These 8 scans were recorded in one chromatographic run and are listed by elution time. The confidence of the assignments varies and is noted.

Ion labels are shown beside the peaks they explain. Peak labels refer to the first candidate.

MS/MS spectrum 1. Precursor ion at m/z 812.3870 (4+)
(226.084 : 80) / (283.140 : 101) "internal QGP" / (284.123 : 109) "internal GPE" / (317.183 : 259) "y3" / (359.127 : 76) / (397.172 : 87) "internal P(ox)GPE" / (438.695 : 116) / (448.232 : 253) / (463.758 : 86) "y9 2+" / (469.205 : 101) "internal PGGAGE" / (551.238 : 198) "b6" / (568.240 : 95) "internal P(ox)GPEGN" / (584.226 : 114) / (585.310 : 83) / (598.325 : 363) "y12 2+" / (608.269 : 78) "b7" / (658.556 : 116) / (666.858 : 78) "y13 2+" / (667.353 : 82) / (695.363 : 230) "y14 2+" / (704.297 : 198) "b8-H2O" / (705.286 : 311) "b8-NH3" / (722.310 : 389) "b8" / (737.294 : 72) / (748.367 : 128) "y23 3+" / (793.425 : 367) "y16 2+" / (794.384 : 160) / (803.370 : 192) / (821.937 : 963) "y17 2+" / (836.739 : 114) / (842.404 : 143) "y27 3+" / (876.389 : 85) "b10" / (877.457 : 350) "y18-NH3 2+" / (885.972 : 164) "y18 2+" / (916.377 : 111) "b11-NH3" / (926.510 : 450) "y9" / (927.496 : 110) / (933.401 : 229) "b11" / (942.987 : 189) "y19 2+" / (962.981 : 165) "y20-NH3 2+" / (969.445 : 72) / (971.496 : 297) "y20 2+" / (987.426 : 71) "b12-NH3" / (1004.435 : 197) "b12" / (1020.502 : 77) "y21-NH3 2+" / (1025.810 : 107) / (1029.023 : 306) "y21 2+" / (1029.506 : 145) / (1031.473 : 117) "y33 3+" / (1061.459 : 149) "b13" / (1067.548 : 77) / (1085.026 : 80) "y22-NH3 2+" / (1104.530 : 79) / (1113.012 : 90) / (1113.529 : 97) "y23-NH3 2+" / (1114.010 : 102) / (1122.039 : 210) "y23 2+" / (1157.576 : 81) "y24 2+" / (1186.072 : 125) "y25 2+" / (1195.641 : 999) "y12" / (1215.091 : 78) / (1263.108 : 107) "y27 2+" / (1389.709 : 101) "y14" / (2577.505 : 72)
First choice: GPP(ox)GPEGNPGGAGEDGNQGPVGHP(ox)GVP(ox)GRP(ox)GIP(ox)GK
Estimated confidence: likely
Close rivals: n/a
Observed mass: 3245.519 Da

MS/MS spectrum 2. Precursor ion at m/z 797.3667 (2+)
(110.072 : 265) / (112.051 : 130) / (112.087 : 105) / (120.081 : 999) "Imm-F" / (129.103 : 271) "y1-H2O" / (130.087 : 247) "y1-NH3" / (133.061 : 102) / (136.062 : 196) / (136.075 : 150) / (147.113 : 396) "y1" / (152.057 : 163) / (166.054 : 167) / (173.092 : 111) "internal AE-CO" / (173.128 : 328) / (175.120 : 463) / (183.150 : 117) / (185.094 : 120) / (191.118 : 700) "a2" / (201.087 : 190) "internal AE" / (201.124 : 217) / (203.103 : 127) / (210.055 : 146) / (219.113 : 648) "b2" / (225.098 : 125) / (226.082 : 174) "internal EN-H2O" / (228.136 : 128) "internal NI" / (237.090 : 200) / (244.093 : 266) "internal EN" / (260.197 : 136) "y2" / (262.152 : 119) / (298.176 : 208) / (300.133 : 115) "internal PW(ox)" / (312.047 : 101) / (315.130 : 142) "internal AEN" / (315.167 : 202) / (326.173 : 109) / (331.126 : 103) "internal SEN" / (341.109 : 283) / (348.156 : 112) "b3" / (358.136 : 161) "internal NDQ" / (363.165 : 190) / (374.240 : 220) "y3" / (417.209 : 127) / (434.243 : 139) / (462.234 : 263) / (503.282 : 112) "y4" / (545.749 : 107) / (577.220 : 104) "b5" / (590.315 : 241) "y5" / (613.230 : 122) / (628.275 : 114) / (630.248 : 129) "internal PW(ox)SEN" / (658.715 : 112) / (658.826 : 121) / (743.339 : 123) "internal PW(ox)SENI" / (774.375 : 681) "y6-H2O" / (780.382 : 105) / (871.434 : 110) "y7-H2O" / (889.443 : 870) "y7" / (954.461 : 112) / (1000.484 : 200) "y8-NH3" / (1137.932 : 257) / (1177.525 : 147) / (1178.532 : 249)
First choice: FAENDQPW(ox)SENIK
Estimated confidence: toss-up
Close rivals: FAENDQP(ox)WSENIK (long shot)
Observed mass: 1592.719 Da

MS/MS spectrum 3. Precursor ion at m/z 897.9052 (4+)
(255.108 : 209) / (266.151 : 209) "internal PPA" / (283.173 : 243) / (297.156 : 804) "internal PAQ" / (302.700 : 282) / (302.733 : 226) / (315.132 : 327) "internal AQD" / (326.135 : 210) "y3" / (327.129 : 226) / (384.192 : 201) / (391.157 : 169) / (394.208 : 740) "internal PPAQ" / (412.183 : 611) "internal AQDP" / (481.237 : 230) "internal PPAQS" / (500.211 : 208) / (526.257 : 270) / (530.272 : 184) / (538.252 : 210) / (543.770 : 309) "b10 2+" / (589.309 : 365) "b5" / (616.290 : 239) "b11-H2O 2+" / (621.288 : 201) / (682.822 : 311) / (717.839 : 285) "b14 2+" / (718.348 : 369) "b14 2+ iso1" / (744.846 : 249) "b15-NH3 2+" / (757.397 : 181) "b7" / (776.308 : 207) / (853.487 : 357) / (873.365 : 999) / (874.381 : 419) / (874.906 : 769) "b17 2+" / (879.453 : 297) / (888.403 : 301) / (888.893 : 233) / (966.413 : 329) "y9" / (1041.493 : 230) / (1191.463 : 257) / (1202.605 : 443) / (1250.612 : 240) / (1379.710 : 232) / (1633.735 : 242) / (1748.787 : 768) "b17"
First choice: TPYRAPAQNSYGGAAQDPPAQSGYGDPAQDTQSGY isolated at M+2
Estimated confidence: toss-up
Close rivals: n/a
Observed mass: 3587.592 Da (M+2 peak)

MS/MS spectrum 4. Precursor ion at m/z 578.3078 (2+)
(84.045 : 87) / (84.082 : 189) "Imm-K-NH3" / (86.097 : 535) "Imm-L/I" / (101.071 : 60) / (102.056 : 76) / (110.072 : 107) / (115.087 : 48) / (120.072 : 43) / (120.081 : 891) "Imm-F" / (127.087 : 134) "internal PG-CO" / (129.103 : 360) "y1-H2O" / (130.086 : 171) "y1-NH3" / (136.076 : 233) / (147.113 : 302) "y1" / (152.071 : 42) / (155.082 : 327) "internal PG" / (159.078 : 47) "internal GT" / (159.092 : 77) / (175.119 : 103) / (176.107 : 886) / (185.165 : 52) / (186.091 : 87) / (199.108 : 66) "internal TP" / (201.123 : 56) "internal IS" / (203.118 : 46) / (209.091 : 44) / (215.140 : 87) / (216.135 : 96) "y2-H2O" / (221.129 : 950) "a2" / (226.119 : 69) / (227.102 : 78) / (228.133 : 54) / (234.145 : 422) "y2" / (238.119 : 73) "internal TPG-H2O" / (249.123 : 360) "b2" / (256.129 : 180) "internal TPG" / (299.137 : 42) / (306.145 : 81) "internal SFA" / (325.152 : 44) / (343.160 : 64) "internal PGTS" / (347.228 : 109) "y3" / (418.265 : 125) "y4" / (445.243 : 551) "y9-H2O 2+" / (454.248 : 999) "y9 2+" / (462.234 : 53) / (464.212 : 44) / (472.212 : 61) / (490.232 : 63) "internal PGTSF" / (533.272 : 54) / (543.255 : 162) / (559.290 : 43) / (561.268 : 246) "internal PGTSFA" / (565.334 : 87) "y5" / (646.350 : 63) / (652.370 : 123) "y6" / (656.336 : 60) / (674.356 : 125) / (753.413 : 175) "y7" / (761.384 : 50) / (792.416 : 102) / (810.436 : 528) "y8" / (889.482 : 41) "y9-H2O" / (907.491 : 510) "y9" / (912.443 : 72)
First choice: FTPGTSFAISK
Estimated confidence: near certain
Close rivals: n/a
Monoisotopic mass: 1154.5972 Da
Precursor error: +3.3 ppm
Bond coverage: 9 of 10
Observed mass: 1154.601 Da
Residues whose order the peaks leave open: F1-T2

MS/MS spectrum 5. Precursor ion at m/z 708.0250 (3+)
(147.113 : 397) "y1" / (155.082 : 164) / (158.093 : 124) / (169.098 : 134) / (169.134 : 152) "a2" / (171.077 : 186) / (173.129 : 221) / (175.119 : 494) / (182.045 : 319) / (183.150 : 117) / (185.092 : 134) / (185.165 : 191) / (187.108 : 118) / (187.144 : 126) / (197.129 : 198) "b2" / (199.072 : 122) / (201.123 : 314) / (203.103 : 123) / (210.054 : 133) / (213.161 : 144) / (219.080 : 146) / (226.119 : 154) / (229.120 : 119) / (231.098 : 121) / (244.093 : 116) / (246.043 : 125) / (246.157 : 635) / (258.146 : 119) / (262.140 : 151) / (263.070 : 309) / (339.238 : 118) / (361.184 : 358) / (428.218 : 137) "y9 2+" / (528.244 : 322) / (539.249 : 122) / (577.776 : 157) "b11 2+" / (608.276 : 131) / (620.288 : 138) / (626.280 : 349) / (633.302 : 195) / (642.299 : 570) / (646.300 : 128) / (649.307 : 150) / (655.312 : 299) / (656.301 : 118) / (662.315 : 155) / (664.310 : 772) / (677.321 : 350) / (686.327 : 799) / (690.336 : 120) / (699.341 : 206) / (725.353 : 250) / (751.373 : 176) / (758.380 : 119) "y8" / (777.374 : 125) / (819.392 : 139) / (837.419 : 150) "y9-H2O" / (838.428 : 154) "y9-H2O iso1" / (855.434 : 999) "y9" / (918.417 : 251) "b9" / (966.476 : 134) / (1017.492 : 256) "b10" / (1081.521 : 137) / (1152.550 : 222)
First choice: VPGIN(deam)GDTYVHIPAGTGSHTK
Estimated confidence: likely
Close rivals: n/a
Observed mass: 2121.053 Da

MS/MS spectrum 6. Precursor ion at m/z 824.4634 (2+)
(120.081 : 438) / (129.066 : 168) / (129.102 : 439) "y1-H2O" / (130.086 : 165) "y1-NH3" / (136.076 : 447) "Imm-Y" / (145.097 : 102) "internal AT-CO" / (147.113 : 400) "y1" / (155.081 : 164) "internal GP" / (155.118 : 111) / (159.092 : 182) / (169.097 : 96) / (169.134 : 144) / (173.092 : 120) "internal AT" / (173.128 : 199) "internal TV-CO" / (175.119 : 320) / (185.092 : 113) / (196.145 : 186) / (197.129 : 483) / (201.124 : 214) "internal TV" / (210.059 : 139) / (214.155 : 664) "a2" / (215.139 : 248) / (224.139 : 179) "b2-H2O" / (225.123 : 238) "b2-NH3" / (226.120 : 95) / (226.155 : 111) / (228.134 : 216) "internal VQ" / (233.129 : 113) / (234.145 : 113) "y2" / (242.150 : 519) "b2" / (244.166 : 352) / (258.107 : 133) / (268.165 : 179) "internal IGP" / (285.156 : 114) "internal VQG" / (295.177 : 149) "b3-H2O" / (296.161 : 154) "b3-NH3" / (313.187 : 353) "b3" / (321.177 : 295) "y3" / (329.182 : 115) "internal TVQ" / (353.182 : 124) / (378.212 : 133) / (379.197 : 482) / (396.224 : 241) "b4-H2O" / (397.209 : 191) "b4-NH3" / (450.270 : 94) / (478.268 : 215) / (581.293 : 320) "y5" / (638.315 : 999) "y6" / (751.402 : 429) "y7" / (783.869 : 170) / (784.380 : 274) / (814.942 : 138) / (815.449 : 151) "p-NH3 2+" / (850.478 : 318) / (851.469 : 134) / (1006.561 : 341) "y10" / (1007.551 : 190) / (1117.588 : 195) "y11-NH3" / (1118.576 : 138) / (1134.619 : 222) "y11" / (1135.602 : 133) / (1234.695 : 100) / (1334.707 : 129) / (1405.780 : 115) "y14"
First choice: QLATVQGVVIGPYSSK isolated at M+1
Estimated confidence: near certain
Close rivals: n/a
Monoisotopic mass: 1645.9039 Da
Bond coverage: 10 of 15
Observed mass: 1646.912 Da (M+1 peak)
Residues whose order the peaks leave open: Q1-L2, T4-V5, G7-V9, P12-Y13

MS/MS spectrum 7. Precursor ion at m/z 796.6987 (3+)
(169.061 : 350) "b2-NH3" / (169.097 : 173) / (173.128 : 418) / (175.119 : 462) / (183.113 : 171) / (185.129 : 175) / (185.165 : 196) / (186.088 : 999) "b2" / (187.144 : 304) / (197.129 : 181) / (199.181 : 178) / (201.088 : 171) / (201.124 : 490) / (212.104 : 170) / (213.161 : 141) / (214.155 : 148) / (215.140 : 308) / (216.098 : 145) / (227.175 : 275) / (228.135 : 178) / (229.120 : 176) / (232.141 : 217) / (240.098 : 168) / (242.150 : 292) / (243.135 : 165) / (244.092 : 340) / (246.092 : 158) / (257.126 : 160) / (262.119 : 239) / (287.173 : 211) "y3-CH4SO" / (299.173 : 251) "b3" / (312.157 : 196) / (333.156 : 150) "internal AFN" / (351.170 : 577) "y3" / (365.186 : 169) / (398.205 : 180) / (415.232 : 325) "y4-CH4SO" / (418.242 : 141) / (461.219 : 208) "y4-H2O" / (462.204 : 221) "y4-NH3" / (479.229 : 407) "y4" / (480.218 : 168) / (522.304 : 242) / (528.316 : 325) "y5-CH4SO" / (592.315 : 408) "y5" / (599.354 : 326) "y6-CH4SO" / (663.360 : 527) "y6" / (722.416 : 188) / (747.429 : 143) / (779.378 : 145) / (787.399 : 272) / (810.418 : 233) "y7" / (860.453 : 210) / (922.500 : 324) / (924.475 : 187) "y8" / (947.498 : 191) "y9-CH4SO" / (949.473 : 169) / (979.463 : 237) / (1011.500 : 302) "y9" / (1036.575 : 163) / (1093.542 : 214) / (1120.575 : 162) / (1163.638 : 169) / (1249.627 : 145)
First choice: GQLDQQAFNMDQSNFAIQGM(ox)K isolated at M+1
Estimated confidence: very likely
Close rivals: n/a
Monoisotopic mass: 2386.0682 Da
Bond coverage: 9 of 20
Observed mass: 2387.074 Da (M+1 peak)
Residues whose order the peaks leave open: G1-Q2, D4-Q12, G19-K21

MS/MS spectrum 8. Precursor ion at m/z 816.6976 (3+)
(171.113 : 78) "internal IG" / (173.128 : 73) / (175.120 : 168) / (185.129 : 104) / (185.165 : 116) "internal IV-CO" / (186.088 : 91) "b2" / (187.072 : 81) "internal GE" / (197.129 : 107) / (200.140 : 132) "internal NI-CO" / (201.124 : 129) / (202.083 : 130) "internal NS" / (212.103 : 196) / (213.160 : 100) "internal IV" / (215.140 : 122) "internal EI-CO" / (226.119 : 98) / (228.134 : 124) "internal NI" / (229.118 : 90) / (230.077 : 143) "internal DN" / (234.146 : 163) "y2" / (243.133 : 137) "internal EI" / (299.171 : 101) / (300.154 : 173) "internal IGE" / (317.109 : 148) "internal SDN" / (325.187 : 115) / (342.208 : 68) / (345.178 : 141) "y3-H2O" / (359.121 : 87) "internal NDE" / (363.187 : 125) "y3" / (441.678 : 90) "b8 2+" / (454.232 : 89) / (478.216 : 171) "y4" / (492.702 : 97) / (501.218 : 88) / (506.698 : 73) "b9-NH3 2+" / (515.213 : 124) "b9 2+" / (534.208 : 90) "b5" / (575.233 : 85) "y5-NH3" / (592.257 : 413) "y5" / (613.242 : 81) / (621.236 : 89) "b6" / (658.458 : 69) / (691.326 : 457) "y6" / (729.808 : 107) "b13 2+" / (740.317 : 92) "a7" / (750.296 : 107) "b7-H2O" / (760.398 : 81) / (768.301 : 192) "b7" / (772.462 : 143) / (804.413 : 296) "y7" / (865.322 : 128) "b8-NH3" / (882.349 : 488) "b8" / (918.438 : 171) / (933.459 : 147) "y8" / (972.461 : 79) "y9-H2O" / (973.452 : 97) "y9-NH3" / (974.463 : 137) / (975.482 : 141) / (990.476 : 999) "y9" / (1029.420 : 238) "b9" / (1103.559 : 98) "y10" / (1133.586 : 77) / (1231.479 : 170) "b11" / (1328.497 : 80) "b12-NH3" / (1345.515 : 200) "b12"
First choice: NAD(-h2o)HNSFNFSDNIGEIVNDESK
Estimated confidence: likely
Close rivals: n/a
Observed mass: 2447.071 Da

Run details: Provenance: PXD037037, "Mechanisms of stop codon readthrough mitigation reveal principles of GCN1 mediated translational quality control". The study covers Caenorhabditis elegans and Homo sapiens. Proteins were digested with trypsin. Precursors were fragmented using HCD; instrument: Q Exactive HF.